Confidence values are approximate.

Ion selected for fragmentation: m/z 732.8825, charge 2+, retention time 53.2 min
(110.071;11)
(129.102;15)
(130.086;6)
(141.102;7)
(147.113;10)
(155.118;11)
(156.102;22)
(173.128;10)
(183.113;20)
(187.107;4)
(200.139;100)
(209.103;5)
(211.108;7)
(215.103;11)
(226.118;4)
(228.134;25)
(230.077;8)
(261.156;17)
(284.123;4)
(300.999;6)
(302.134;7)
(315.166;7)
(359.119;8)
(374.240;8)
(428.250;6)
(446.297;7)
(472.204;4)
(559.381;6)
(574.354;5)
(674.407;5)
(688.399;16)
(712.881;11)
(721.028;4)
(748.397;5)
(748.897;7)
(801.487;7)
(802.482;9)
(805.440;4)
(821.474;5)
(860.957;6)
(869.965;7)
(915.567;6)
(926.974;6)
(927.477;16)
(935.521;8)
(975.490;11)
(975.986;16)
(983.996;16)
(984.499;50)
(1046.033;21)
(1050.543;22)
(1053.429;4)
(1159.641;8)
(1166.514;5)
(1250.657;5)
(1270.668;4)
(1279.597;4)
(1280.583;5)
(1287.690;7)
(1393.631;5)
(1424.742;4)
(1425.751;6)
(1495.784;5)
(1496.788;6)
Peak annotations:
- 147.113: y1
- 446.297: y3
- 559.381: y4
- 674.407: y5
- 821.474: y6
- 935.521: y7
- 1050.543: y8
- 1250.657: y10
- 215.103: b2
- 302.134: b3
- 129.102: y1-H2O
- 130.086: y1-NH3
- 284.123: b3-H2O
- 187.107: a2
Suggested sequence: VDSIDNFDIK(lac)VK (prob. 40%)

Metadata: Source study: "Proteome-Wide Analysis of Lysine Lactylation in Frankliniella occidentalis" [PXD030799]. Sampled organism(s): Frankliniella sp. BIOUG14947-G11. Conditions of this sample: material: whole insect; extract: anti-lactyllysine immunoaffinity enrichment. The proteins underwent trypsin digestion. Fragmentation by HCD; spectra measured on Q Exactive HF.